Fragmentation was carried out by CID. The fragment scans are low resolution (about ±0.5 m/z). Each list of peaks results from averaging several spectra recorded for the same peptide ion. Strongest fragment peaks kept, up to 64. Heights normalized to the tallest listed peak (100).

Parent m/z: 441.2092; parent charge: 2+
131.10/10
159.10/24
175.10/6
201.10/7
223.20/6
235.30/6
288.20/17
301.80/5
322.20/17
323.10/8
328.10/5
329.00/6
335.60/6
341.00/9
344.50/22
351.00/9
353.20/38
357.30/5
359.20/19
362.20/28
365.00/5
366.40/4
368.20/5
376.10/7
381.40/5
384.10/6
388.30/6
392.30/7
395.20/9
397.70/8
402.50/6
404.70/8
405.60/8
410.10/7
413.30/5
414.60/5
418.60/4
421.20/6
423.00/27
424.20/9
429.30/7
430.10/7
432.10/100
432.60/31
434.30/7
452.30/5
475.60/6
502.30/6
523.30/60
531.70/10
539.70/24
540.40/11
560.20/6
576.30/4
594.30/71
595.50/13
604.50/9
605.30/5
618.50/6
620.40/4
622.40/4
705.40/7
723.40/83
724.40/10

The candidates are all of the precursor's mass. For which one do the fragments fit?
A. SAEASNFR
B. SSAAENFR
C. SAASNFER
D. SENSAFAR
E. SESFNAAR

A, which is SAEASNFR. How many b and y ions match? 11 for A, 4 for B, 5 for C, 3 for D and 2 for E.

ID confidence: very high
Assignments:
y1 +R: 175.10
y2 +F: 322.20
y4 +SN: 523.30
y5 +A: 594.30
y6 +E: 723.40
y6++: 362.20
y7++ +A: 397.70
b2 +SA: 159.10
b3 +E: 288.20
b4 +A: 359.20
b6 +SN: 560.20
y5-H2O: 576.30
y6-H2O: 705.40
y6-H2O++: 353.20
a2: 131.10
p-H2O++: 432.10
y6 M+1: 724.40